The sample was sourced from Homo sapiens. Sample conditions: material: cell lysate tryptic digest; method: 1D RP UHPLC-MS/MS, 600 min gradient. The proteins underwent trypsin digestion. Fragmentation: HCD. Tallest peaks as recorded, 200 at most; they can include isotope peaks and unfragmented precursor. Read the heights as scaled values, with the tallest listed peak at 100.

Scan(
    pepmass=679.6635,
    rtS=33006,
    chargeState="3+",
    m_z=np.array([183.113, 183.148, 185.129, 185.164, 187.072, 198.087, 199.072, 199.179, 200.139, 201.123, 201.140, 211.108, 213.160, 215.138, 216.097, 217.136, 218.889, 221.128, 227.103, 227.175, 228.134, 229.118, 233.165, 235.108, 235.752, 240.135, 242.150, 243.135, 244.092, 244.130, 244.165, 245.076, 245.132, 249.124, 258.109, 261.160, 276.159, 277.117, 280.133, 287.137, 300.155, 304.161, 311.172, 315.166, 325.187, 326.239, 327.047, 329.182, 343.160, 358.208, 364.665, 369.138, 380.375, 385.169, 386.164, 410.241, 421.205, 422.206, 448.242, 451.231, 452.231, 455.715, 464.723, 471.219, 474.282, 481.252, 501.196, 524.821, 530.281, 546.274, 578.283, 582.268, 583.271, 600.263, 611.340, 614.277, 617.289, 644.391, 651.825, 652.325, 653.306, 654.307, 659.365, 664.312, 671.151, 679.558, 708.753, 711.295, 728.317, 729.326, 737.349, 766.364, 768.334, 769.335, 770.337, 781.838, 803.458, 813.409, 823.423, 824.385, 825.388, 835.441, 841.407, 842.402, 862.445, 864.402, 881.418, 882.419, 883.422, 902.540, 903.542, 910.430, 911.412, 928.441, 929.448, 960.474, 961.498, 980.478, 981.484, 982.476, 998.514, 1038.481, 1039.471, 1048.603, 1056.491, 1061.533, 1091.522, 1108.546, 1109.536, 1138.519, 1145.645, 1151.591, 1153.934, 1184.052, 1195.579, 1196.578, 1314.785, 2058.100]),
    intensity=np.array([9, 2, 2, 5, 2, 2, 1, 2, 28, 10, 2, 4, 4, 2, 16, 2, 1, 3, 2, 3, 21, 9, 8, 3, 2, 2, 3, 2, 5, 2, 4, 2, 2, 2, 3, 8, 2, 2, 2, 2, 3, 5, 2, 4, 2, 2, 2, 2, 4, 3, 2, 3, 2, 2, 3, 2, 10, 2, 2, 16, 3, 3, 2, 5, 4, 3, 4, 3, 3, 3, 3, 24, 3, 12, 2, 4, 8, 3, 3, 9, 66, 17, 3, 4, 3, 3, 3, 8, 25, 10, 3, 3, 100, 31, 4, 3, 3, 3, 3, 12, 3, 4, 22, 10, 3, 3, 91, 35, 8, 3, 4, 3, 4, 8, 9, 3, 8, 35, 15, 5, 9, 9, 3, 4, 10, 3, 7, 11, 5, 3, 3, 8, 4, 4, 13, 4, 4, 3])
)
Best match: NLDQEQLSQVLDAMFER with an M+1 precursor
Probability correct: 90%
Formula: C86H138N24O31S
Backbone bonds with an ion: 14 of 16
Neutral mass: 2035.969 Da (M+1 peak)
Marked peaks: 183.113 internal LS-H2O, 185.164 internal VL-CO, 187.072 internal DA, 198.087 internal SQ-H2O, 200.139 a2+, 201.123 internal LS, 201.140 a2+ M+1, 211.108 b2-NH3+, 213.160 internal VL, 216.097 internal SQ, 228.134 b2+, 229.118 internal LD, 242.150 internal QL, 244.092 internal DQ, 249.124 internal FE-CO, 258.109 internal QE, 277.117 internal FE, 287.137 y2-NH3+, 300.155 internal LDA, 304.161 y2+, 311.172 internal QLS-H2O, 315.166 a3+, 329.182 internal QLS, 343.160 b3+, 386.164 internal QEQ, 451.231 y3+, 452.231 y3+ M+1, 471.219 b4+, 501.196 internal DQEQ, 582.268 y4+, 583.271 y4+ M+1, 600.263 b5+, 653.306 y5+, 654.307 y5+ M+1, 711.295 b6-NH3+, 728.317 b6+, 729.326 b6+ M+1, 768.334 y6+, 769.335 y6+ M+1, 770.337 y6+ M+2, 813.409 a7+, 824.385 b7-NH3+, 825.388 b7-NH3+ M+1, 841.407 b7+, 864.402 y7-NH3+, 881.418 y7+, 882.419 y7+ M+1, 883.422 y7+ M+2, 910.430 b8-H2O+, 911.412 b8-NH3+, 928.441 b8+, 929.448 b8+ M+1, 980.478 y8+, 981.484 y8+ M+1, 1038.481 b9-H2O+, 1039.471 b9-NH3+, 1056.491 b9+, 1091.522 y9-NH3+, 1108.546 y9+, 1195.579 y10+, 1196.578 y10+ M+1